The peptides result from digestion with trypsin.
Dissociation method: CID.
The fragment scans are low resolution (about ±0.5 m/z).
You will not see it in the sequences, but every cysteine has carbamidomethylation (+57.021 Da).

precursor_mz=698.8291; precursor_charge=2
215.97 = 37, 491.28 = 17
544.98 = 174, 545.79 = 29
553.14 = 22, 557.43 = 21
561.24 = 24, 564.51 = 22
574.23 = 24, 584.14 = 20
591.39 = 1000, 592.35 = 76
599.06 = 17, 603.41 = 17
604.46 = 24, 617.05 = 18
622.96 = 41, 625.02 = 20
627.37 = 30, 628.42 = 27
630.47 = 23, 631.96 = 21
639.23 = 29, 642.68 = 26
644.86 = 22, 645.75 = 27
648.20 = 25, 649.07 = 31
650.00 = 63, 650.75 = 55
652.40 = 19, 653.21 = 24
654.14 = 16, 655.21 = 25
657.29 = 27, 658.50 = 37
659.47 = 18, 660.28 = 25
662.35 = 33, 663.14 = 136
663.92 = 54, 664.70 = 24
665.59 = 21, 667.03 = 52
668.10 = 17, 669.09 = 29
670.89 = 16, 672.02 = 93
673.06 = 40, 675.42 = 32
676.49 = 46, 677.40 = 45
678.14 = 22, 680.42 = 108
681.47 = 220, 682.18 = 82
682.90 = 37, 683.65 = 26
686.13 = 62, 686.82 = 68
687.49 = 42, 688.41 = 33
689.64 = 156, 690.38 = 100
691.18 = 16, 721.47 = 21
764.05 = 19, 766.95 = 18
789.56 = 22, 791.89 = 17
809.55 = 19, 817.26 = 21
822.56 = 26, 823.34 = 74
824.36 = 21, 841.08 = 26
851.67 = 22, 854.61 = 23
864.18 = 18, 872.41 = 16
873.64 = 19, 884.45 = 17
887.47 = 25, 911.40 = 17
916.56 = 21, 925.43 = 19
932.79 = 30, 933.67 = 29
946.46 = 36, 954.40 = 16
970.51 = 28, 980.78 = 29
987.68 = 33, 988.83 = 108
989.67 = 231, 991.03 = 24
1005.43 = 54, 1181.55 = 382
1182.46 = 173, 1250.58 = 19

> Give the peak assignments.
y4 (561.24); y6 +FD (823.34); y7 +F (970.51); y9 +PN (1181.55); y9^2 (591.39); b2 +TN (215.97); b5 +PNF (574.23); b6 +F (721.47); parent-H2O^2 (689.64); y6 iso1 (824.36); y9 iso1 (1182.46)

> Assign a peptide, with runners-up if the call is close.
TNPNFFDEVWK - 0.99

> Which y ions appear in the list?
y4, y6, y7 and y9.